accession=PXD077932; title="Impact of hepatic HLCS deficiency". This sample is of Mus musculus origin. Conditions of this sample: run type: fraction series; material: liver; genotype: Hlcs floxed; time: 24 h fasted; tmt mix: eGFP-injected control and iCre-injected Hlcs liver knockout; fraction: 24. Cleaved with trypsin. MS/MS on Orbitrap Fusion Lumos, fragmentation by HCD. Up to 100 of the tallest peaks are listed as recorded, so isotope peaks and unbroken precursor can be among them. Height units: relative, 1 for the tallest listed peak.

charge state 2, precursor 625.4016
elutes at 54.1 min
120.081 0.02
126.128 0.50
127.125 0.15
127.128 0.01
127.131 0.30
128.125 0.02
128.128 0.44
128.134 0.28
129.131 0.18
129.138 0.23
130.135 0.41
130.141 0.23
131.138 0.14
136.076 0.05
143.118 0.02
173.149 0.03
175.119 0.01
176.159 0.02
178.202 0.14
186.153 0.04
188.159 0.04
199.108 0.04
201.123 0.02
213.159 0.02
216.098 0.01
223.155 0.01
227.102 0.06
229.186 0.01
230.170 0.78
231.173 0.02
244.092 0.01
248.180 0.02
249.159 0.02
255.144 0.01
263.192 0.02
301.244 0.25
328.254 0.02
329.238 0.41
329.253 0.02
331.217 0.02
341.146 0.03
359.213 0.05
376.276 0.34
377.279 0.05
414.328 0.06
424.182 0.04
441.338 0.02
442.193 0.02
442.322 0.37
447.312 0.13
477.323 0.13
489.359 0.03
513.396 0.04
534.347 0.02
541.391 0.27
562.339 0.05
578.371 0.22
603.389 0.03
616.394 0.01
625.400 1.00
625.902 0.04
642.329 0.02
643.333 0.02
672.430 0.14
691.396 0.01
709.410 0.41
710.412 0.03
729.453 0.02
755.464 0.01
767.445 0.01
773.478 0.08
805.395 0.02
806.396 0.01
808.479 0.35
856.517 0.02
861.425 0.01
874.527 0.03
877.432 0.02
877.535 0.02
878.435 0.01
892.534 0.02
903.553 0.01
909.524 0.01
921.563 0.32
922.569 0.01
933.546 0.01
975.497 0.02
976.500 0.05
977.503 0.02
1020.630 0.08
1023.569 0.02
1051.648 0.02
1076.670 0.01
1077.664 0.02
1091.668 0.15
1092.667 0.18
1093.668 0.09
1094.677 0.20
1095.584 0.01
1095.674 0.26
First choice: (+229.16)-VIVMTTK(+229.16) 0.99
Mods: a TMT 6/10/11-plex tag on the N-terminus and a TMT 6/10/11-plex tag on K7
Molecular formula: C51[13C]8H106N10[15N]2O14S
Intensity explained: 77%
Backbone bonds with an ion: 6 of 6
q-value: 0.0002
Protein match: Tyrosine-protein phosphatase non-receptor type 11 (Ptpn11, P35235)
Position in protein: 352-358
Precursor neutral mass: 1248.789 Da
Peak assignments: {"126.13": "reporter", "127.13": "reporter", "127.13": "reporter", "127.13": "reporter", "128.13": "reporter", "128.13": "reporter", "128.13": "reporter", "129.13": "reporter", "129.14": "reporter", "130.14": "reporter", "130.14": "reporter", "131.14": "reporter", "213.16": "internal IV", "230.17": "tag ion", "231.17": "tag ion M+1", "301.24": "a1", "329.24": "b1", "376.28": "y1", "377.28": "y1 M+1", "414.33": "a2", "442.32": "b2", "477.32": "y2", "513.40": "a3", "541.39": "b3", "578.37": "y3", "616.39": "parent-H2O^2", "625.40": "parent^2", "625.90": "parent^2 M+1", "672.43": "b4", "691.40": "y4-H2O", "709.41": "y4", "710.41": "y4 M+1", "755.46": "b5-H2O", "773.48": "b5", "808.48": "y5", "856.52": "b6-H2O", "874.53": "b6", "903.55": "y6-H2O", "921.56": "y6", "922.57": "y6 M+1"}